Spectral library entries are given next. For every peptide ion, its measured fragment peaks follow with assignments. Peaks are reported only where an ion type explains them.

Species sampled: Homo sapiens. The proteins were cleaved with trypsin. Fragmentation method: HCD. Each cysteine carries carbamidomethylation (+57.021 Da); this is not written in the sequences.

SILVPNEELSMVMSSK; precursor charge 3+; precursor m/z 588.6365
'102.0552' '35' "imm. E"
'104.0529' '21' "imm. M"
'129.1022' '45' "y1-H2O"
'130.0861' '24' "y1-NH3"
'147.1129' '45' "y1"
'173.1283' '100' "a2"
'199.1805' '14' "internal IL-CO"
'201.1234' '66' "b2"
'212.1023' '27' "internal PN"
'227.1758' '8' "internal IL"
'234.1449' '9' "y2"
'314.2067' '39' "b3"
'321.1763' '22' "y3"
'341.1454' '29' "internal PNE"
'413.2733' '6' "b4"
'452.2194' '30' "y4"
'470.1851' '32' "internal PNEE"
'551.2856' '19' "y5"
'583.2686' '14' "internal PNEEL"
'676.3102' '7' "y12^2"
'676.8151' '12' "y12^2 M+1"
'682.3247' '18' "y6"
'769.3608' '43' "y7"
'882.4332' '19' "y8"
Assignment confidence: firm, 99%

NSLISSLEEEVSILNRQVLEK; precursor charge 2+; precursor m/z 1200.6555
'129.1027' '25' "y1-H2O"
'130.0865' '7' "y1-NH3"
'147.1133' '25' "y1"
'174.0889' '6' "a2"
'201.1243' '5' "internal SL"
'202.0835' '36' "b2"
'243.1348' '9' "internal LE"
'258.1448' '9' "y2-H2O"
'276.1552' '12' "y2"
'287.1729' '25' "a3"
'297.1567' '21' "b3-H2O"
'315.1659' '100' "b3"
'389.2417' '25' "y3"
'428.2533' '29' "b4"
'602.3152' '54' "b6"
'697.3894' '8' "b7-H2O"
'715.3934' '7' "b7"
'886.5107' '10' "y7"
'943.5131' '8' "y16^2"
'999.5953' '35' "y8"
'1102.5139' '11' "b10"
'1191.6335' '9' "p-H2O^2"
'1192.1432' '56' "p-NH3^2"
'1298.7869' '25' "y11"
'1556.8575' '12' "y13"
'1557.8728' '23' "y13 M+1"
'1685.8983' '10' "y14"
'1973.0387' '11' "y17"
Assignment confidence: firm, 99%

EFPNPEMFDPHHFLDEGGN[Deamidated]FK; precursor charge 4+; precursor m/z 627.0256
'102.0552' '16' "a1"
'104.0530' '10' "imm. M"
'110.0714' '21' "imm. H"
'120.0808' '100' "imm. F"
'129.1024' '26' "y1-H2O"
'130.0861' '12' "y1-NH3"
'147.1127' '28' "y1"
'184.1078' '27' "internal PN-CO"
'199.1077' '13' "internal PE-CO"
'207.1243' '6' "internal PH-CO"
'212.1029' '86' "internal PN"
'227.1025' '34' "internal PE"
'235.1201' '27' "internal PH"
'249.1231' '78' "a2"
'259.1081' '7' "b2-H2O"
'263.1021' '7' "internal FD"
'276.1693' '7' "y2-H2O"
'277.1185' '9' "b2"
'294.1810' '92' "y2"
'358.1419' '15' "internal PEM"
'372.1773' '12' "internal PHH"
'409.2084' '8' "y3"
'438.1974' '14' "internal PNPE"
'466.8837' '8' "y12^3"
'513.2433' '6' "internal HFLD"
'519.2497' '7' "internal PHHF"
'523.2524' '16' "y5"
'569.2366' '7' "internal PNPEM"
'582.7719' '11' "y10^2"
'620.2369' '36' "internal PEMFD"
'651.2985' '11' "y11^2"
'652.2925' '13' "y6"
'673.2916' '7' "y17^3"
'690.8199' '10' "y12-H2O^2"
'699.8251' '53' "y12^2"
'747.3619' '9' "internal PHHFLD"
'767.3218' '14' "y7"
'830.8782' '7' "y14^2"
'880.4064' '8' "y8"
'896.3929' '13' "y15^2"
'1009.4435' '20' "y17^2"
'1027.4652' '13' "y9"
'1164.5314' '16' "y10"
'1398.6448' '6' "y12"
Assignment confidence: firm, 99%